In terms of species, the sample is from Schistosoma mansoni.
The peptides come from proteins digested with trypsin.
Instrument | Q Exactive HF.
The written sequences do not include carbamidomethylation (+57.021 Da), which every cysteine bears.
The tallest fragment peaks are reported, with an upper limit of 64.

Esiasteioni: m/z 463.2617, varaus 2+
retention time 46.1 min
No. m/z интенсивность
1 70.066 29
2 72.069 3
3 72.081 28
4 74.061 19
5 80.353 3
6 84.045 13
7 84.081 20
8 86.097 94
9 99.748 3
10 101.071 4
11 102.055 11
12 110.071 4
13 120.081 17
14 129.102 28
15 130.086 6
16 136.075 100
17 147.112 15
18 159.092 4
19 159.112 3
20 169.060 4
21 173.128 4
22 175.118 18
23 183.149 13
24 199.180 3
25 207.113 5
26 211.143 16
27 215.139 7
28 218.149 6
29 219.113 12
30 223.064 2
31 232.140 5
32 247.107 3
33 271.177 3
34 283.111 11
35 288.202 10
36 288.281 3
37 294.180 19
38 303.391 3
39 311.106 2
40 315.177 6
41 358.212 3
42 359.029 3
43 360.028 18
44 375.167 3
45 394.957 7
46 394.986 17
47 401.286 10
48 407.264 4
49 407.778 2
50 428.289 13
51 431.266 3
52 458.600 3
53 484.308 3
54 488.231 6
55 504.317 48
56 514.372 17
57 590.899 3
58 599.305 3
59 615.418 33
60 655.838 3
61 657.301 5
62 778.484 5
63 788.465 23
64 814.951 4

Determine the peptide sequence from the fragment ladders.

The neutral mass of the precursor (m/z 463.2617, 2+) is 924.509 Da.

y ladder as read from the C-terminus, with water plus a proton (19.018) as the base:
y1 175.118: +156.100 = R
y2 288.202: +113.084 = L/I
y3 401.286: +113.084 = L/I
y4 514.372: +113.086 = L/I
y5 615.418: +101.046 = T
y6 778.484: +163.066 = Y
Step from the final y ion to the whole peptide (MH+): 147.03 = M(+15.99)

The peptide M[Oxidation]YTLIIR is the match, with a theoretical mass of 924.510 Da. Note that the steps do not separate L from I.

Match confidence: 99%
Assignments: immonium T (74.061) | immonium L/I (86.097) | immonium Y (136.075) | y1+ (175.118) | b2-CH4SO+ (247.107) | y2-NH3+ (271.177) | a2+ (283.111) | y2+ (288.202) | b2+ (311.106) | y3+ (401.286) | precursor-CH4SO++ (431.266) | y4+ (514.372) | y5+ (615.418) | y6+ (778.484)